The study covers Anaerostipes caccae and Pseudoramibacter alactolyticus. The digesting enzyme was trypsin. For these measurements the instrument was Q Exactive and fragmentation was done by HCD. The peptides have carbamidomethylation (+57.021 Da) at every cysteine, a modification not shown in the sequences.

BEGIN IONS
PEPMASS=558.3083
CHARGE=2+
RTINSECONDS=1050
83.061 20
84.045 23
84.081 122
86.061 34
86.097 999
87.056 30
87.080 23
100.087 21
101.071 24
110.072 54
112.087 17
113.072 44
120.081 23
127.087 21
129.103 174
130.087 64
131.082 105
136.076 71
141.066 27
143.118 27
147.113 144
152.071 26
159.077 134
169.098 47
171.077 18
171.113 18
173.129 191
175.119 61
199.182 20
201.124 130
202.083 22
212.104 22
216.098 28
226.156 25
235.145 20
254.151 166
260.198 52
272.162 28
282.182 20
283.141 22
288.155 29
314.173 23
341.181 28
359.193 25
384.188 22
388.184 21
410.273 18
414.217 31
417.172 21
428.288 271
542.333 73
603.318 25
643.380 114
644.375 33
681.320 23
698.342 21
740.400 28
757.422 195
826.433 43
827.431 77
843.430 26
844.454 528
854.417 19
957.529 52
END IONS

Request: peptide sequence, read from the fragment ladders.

The precursor has m/z 558.3083 and charge 2+, which gives a neutral mass of 1114.602 Da.

y series from the C-terminal end, starting value H2O + H+ (19.018):
y1 147.113: +128.095 = K
y2 260.198: +113.085 = L/I
y4 428.288: +168.090 = possibly A + P
y5 542.333: +114.045 = N
y6 643.380: +101.047 = T
y7 757.422: +114.042 = N
y8 844.454: +87.032 = S
Last y -> MH+ (whole peptide): 271.16 = residues not identified by this step

b series read N-terminus first; origin at a proton (1.007):
b2 159.077: +158.070 = possibly A + S, or G + T
b3 272.162: +113.085 = L/I
b4 359.193: +87.031 = S

Reading, N- to C-terminus: [158.070]LSNTN[168.090]LK (unresolved stretches are given as masses). L = Leu or Ile.

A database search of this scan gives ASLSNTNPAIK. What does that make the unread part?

AS weighs 158.069, for the gap of 158.070.
PA weighs 168.090, for the gap of 168.090.
Calculated mass 1114.598 Da; observed 1114.602 Da.

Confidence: 99%
Peak identities: 86.10 [imm. L/I], 844.45 [y_8], 428.29 [y_4], 757.42 [y_7], 173.13 [int SL-CO], 129.10 [y_1-H2O], 254.15 [b_3-H2O], 147.11 [y_1], 159.08 [b_2], 201.12 [int SL], 84.08 [imm. K-NH3], 643.38 [y_6], 131.08 [a_2], 827.43 [y_8-NH3], 542.33 [y_5], 130.09 [y_1-NH3], 260.20 [y_2], 169.10 [int PA], 414.22 [y_8-NH3^2], 87.06 [imm. N], 288.16 [int SLS], 216.10 [int NT], 740.40 [y_7-NH3], 341.18 [b_4-H2O], 272.16 [b_3], 141.07 [b_2-H2O], 359.19 [b_4], 384.19 [int TNPA], 212.10 [int NP], 202.08 [int SN], 283.14 [int NPA], 417.17 [int SNTN], 282.18 [int PAI]